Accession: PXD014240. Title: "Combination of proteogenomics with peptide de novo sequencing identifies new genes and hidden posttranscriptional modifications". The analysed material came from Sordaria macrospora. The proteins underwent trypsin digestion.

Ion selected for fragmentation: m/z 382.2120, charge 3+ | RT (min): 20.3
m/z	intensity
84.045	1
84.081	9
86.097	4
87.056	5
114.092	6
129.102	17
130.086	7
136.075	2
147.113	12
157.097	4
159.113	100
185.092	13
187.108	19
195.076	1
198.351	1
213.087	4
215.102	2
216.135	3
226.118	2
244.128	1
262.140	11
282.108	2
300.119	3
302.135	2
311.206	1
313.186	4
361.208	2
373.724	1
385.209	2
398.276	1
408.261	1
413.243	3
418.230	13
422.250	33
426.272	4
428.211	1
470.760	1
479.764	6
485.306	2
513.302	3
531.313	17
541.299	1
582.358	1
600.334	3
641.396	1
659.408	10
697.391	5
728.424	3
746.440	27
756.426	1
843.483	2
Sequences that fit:
#1 SVDPSKLGVDK 99%
Monoisotopic mass: 1143.6136 Da
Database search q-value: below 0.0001
Organism: Sordaria macrospora
Precursor neutral mass: 1143.614 Da
Order not shown by the fragments: S1-V2
Matched peaks: 159.113 is a2, 422.250 is y8 2+, 746.440 is y7, 187.108 is b2, 531.313 is y5, 129.102 is y1-H2O, 185.092 is int PS, 418.230 is y4, 147.113 is y1, 262.140 is y2, 659.408 is y6, 84.081 is imm. K-NH3, 130.086 is y1-NH3, 479.764 is y9 2+, 213.087 is int DP, 86.097 is imm. L/I, 313.186 is int PSK, 157.097 is int GV, 426.272 is int PSKL, 216.135 is int SK, 513.302 is y5-H2O, 728.424 is y7-H2O, 413.243 is y8-H2O 2+, 300.119 is int DPS, 302.135 is b3, 385.209 is int LGVD, 282.108 is int DPS-H2O, 215.102 is int VD, 361.208 is y3, 244.128 is y2-H2O, 428.211 is int DPSK, 398.276 is int KLGV, 373.724 is y7 2+, 470.760 is y9-H2O 2+, 582.358 is int PSKLGV, 641.396 is y6-H2O